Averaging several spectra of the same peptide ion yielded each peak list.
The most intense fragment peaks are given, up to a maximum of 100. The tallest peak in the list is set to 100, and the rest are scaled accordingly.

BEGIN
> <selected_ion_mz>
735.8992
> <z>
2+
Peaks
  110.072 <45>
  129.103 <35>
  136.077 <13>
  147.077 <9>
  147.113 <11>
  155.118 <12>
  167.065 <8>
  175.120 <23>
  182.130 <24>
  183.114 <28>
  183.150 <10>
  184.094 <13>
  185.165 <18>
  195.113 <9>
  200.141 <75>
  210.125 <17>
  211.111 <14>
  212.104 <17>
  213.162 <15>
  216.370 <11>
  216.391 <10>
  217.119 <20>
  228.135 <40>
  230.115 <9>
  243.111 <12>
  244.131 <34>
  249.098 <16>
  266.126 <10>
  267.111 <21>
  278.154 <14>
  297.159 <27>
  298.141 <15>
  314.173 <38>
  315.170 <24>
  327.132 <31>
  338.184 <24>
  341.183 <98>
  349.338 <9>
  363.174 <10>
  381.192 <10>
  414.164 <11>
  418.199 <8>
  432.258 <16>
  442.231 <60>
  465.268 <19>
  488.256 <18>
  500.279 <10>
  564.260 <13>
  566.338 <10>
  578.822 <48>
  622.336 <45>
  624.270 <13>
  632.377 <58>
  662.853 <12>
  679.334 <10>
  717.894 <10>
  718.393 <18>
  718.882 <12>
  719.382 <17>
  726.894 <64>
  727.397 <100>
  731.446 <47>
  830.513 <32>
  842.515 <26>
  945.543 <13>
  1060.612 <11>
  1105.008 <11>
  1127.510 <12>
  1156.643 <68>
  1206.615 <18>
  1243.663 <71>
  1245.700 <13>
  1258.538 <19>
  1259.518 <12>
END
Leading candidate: QVSPNDVVSIREK - almost certain
Calculated monoisotopic mass: 1469.7838 Da
From protein: Small ribosomal subunit protein uS4 (rpsD, P0A7V8)
Protein positions: 136-148
Taxon: Escherichia coli
What each peak is:
147.113: y1
432.258: y3
632.377: y5
731.446: y6
830.513: y7
945.543: y8
1156.643: y10
578.822: y10++
1243.663: y11
622.336: y11++
228.135: b2
315.170: b3
662.853: b12++
129.103: y1-H2O
210.125: b2-H2O
211.111: b2-NH3
297.159: b3-H2O
298.141: b3-NH3
624.270: b6-NH3
200.141: a2
726.894: parent-H2O++
727.397: parent-NH3++
212.104: PN internal
314.173: DVV internal
327.132: PND internal
414.164: SPND internal

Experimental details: Species of origin: Escherichia coli. These are HCD spectra.